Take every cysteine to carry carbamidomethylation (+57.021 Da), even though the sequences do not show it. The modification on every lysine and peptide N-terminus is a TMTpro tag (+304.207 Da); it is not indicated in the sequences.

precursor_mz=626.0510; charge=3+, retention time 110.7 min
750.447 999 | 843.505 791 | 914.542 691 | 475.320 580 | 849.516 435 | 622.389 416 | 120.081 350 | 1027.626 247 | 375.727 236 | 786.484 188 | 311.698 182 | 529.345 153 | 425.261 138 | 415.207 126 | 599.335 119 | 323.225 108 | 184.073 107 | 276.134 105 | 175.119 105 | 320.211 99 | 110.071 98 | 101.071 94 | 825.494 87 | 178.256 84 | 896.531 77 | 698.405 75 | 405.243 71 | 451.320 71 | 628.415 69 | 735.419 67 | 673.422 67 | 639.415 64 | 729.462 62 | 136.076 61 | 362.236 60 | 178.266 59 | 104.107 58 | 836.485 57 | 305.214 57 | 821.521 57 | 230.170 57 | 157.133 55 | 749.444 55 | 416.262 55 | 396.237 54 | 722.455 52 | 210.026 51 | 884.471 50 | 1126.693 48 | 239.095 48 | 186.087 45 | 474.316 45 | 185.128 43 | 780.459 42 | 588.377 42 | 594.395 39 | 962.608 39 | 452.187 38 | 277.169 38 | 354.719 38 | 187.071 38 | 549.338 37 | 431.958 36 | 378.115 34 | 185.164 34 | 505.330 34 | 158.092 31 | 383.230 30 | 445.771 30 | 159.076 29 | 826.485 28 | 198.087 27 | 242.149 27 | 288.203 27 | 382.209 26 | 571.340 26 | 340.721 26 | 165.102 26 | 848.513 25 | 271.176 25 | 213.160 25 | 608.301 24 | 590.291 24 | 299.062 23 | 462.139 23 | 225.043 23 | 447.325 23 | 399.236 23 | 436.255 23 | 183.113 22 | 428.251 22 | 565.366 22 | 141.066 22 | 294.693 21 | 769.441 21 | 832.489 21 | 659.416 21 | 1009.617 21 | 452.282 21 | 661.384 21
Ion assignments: y1 = 175.12, y2 = 288.20, y3 = 416.26, y4 = 529.35, y5 = 628.42, y6 = 729.46, y7 = 786.48, y8 = 843.51, y9 = 914.54, y10 = 1027.63, y11 = 1126.69, b1 = 362.24, b2 = 475.32, b3 = 622.39, b4 = 750.45, b5 = 849.52, b6 = 962.61, y1-17 = 158.09, y2-17 = 271.18, y3-17 = 399.24, y8-18 = 825.49, y8-17 = 826.49, y9-18 = 896.53, y10-18 = 1009.62, y14-17^2 = 749.44, b5-17 = 832.49, a2 = 447.33, a3 = 594.40, a4 = 722.46, a5 = 821.52, GT-18 internal = 141.07, LA-28 internal = 157.13, GT internal = 159.08, LA internal = 185.13, VL-28 internal = 185.16, AGG internal = 186.09, VL internal = 213.16, LQ internal = 242.15, FQ internal = 276.13, Imm-Q = 101.07, Imm-F = 120.08, tag ion = 305.21
Match: GLFQVLAGGTVLQLR [99%]
Modified residues: only the fixed ones; Formula: C80[13C]7H147N21[15N]2O22; Monoisotopic mass: 1875.1267 Da; Matched intensity: 67%; Bond coverage: 14 of 14; Organism: Mus musculus; Observed mass: 1875.131 Da; Order taken from the database: none

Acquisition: The sample originates from Mus musculus. Conditions of this sample: material: heart. Proteins were cut into peptides with trypsin. Instrument used: Orbitrap Fusion Lumos. Fragmentation used: HCD.